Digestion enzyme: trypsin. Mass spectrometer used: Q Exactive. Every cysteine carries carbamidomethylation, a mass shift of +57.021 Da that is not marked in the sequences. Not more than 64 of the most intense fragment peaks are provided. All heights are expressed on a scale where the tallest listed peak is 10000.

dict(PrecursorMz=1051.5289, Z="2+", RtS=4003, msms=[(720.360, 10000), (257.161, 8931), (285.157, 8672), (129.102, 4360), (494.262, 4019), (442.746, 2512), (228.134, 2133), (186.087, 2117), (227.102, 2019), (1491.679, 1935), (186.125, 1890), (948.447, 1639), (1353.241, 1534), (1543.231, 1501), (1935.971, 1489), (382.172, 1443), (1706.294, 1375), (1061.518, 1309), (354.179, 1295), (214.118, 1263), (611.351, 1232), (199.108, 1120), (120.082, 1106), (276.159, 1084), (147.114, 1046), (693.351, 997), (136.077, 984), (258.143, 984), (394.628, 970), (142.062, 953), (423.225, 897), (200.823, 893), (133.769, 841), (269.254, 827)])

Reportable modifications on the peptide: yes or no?
No modification to report.

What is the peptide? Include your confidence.
AGGVINVSDEVLNNPEAFEK
Match confidence: 99%

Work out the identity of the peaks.
120.082 = immonium F, 129.102 = y1-18, 147.114 = y1, 186.087 = b3, 186.125 = int(NV-28), 199.108 = int(PE-28), 214.118 = int(NV), 227.102 = int(PE), 228.134 = int(IN), 257.161 = a4, 258.143 = y2-18, 276.159 = y2, 285.157 = b4, 423.225 = y3, 494.262 = y4, 611.351 = b7, 720.360 = y6, 948.447 = y8, 1061.518 = y9